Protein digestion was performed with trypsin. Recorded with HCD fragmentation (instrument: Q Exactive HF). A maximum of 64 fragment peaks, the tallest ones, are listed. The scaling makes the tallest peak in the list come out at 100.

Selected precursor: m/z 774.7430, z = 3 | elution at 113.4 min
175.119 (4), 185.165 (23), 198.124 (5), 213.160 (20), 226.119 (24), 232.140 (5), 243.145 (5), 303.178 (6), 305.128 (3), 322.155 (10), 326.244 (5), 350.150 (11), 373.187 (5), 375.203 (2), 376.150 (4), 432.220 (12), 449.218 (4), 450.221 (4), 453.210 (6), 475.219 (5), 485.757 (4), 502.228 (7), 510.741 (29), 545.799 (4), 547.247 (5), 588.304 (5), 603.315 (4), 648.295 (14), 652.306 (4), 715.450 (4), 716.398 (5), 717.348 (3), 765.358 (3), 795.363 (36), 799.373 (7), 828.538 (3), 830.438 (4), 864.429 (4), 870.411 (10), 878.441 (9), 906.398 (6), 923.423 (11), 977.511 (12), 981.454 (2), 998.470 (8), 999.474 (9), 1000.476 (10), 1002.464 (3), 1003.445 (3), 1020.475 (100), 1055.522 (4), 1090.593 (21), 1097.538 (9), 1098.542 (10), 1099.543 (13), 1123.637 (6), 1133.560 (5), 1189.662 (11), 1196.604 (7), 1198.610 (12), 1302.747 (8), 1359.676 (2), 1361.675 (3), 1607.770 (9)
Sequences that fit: unassigned